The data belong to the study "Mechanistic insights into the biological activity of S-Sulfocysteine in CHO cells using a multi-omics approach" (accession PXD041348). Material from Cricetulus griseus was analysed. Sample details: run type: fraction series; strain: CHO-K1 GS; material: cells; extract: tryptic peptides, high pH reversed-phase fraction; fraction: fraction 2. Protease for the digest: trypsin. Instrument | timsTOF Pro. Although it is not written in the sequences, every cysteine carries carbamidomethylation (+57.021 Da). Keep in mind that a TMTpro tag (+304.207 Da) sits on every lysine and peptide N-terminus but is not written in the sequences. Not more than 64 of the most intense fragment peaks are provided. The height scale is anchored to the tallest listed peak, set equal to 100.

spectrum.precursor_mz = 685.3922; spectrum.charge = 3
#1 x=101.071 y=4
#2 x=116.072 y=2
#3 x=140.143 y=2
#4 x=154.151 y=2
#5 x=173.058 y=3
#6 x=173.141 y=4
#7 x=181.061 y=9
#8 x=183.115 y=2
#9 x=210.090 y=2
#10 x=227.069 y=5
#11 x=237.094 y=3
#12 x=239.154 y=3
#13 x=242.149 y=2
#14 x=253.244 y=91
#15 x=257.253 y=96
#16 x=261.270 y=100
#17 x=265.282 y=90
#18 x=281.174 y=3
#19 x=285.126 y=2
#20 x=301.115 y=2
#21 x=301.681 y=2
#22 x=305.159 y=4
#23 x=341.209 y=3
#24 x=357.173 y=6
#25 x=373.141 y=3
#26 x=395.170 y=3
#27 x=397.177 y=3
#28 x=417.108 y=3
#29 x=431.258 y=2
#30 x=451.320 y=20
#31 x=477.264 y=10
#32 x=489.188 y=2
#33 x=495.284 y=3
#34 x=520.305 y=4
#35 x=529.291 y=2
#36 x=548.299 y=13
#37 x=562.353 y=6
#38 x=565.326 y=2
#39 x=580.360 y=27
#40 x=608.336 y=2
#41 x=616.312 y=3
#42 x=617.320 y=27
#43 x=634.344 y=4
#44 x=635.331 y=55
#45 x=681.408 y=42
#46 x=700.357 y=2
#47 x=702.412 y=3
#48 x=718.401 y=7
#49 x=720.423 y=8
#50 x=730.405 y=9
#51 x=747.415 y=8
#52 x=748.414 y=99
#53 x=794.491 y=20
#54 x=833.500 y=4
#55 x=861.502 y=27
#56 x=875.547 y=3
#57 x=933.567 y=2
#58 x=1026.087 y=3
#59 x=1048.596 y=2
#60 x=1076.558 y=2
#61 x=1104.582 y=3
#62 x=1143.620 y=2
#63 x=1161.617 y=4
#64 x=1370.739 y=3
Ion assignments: 451.320 (y1), 580.360 (y2), 681.408 (y3), 341.209 (y3++), 794.491 (y4), 477.264 (b2), 548.299 (b3), 635.331 (b4), 748.414 (b5), 861.502 (b6), 1104.582 (b8), 1161.617 (b9), 562.353 (y2-H2O), 875.547 (y5-H2O), 933.567 (y6-NH3), 1048.596 (y7-NH3), 617.320 (b4-H2O), 730.405 (b5-H2O), 520.305 (a3), 720.423 (a5), 833.500 (a6), 242.149 (internal LQ), 301.115 (internal QDG), 101.071 (imm Q)
First choice: GDASLLQDGVLTEK
P(correct): 99%
Mods: only the fixed ones
Elemental formula: C77[13C]14H154N18[15N]4O30
Mass error: -0.2 ppm
Matched intensity: 45%
Cleavages seen: 11 of 13
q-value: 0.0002
Residues whose order the peaks leave open: G1-D2, Q7-D8